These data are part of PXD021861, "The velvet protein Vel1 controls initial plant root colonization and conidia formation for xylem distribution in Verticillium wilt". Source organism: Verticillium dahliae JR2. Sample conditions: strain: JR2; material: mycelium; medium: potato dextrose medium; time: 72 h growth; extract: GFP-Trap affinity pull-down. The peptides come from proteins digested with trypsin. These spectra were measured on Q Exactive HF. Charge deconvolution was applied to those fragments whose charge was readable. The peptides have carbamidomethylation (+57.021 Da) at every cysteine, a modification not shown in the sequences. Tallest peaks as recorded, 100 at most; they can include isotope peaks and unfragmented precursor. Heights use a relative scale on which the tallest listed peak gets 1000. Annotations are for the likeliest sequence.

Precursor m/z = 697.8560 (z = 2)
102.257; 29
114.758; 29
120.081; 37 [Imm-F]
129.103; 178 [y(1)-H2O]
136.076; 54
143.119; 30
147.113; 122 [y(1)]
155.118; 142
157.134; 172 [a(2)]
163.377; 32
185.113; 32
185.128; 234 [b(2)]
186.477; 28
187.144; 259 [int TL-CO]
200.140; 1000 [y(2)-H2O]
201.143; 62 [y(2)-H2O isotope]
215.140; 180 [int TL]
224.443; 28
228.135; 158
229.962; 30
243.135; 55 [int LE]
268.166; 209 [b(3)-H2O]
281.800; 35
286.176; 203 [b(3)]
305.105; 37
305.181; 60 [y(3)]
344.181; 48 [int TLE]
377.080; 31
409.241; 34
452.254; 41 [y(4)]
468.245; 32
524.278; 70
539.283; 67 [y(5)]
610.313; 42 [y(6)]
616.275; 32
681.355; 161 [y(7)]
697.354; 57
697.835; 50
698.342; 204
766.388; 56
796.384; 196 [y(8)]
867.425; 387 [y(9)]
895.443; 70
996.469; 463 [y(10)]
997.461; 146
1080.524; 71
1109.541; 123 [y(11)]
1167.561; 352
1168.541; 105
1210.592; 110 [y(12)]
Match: IATLEADAASFSAK - 90%
PTMs: none | Elemental formula: C61H99N15O22 | Monoisotopic mass: 1393.7089 Da | Matched intensity: 69% | Bonds covered: 11 of 13 | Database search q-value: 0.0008 | Neutral mass: 1393.697 Da | Order not fixed by the main ion series: I1-A2, S12-A13